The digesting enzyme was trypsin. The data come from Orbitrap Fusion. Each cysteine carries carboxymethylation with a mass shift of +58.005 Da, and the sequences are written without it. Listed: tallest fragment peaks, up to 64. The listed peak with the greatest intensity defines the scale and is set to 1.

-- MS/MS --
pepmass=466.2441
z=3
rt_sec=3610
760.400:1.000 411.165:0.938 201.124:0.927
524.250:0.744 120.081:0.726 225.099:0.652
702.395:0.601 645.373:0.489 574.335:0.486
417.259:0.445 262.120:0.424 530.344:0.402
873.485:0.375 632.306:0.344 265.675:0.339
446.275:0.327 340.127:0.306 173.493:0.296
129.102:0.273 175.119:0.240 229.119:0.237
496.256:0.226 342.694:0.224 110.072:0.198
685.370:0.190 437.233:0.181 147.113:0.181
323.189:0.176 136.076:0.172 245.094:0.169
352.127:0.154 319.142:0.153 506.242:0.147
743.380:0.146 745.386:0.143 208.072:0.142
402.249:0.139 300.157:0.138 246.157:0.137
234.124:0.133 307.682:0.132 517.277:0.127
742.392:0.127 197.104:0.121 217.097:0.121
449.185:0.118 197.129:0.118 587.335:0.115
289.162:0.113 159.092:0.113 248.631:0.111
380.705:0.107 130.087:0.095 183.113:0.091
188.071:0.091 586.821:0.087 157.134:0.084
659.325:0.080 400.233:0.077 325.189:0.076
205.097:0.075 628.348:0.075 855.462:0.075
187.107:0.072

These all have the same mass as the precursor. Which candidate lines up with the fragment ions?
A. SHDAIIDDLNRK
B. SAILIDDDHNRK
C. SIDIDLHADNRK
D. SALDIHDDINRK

SHDAIIDDLNRK, labeled A. Matches among the b and y ions: 14 for A, 2 for B, 3 for C and 8 for D.

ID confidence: firm, 99%
Fragment matches:
  110.07 imm. H
  129.10 y1-H2O
  130.09 y1-NH3
  147.11 y1
  197.10 a2
  201.12 ID-CO internal
  225.10 b2
  229.12 ID internal
  265.68 y4++
  300.16 DAI internal
  323.19 y5++
  340.13 b3
  380.71 y6++
  400.23 y3-NH3
  411.17 b4
  417.26 y3
  437.23 y11+++
  496.26 a5
  506.24 b5-H2O
  524.25 b5
  530.34 y4
  586.82 y10++
  628.35 y5-NH3
  645.37 y5
  742.39 y6-H2O
  743.38 y6-NH3
  760.40 y6
  873.49 y7